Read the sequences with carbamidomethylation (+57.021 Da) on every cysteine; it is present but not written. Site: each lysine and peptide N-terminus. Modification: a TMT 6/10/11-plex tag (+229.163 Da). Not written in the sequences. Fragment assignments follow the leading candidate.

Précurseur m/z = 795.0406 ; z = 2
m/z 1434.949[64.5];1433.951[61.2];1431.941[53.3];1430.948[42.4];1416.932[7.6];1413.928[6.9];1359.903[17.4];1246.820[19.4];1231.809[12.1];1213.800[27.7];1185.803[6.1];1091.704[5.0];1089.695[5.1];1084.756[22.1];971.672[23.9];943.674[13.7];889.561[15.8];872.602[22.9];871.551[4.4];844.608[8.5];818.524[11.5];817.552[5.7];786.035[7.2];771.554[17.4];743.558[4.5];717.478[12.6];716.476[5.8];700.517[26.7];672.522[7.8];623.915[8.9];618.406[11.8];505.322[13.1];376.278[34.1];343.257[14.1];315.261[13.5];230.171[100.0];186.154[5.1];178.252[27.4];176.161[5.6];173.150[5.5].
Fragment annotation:
230.171  intact tag
376.278  y1
1213.800  b7
700.517  b2
971.672  b5
872.602  b4
1084.756  b6
1246.820  y7
771.554  b3
889.561  y6
343.257  b1
943.674  a5
315.261  a1
505.322  y2
717.478  y4
618.406  y3
818.524  y5
623.915  y7^2
844.608  a4
672.522  a2
786.035  precursor-H2O^2
1185.803  a7
743.558  a3
871.551  y6-H2O
Ranked matches: {"IKATVLEK": "99%"}
Calculated mass: 1588.0532 Da
Error: +8.4 ppm
Intensity explained: 58%
Protein: Putative cell wall binding repeat 2-containing protein (Dhaf_4483, B8FWI6)
Protein positions: 802-809
Species: Desulfitobacterium hafniense
Order taken from the database: none

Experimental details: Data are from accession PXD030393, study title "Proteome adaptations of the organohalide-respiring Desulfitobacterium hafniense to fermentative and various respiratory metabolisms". Taxon: Desulfitobacterium hafniense DCB-2. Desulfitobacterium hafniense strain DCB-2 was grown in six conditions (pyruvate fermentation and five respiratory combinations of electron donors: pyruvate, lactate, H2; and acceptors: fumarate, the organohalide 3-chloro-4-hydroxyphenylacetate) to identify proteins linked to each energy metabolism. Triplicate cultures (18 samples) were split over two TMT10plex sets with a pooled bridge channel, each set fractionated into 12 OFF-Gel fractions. Recorded for this sample: strain: DCB-2; material: cells; extract: OFF-Gel peptide fraction; fraction: 11. The protease used was trypsin. Spectra from Orbitrap Fusion Lumos, fragmentation method HCD.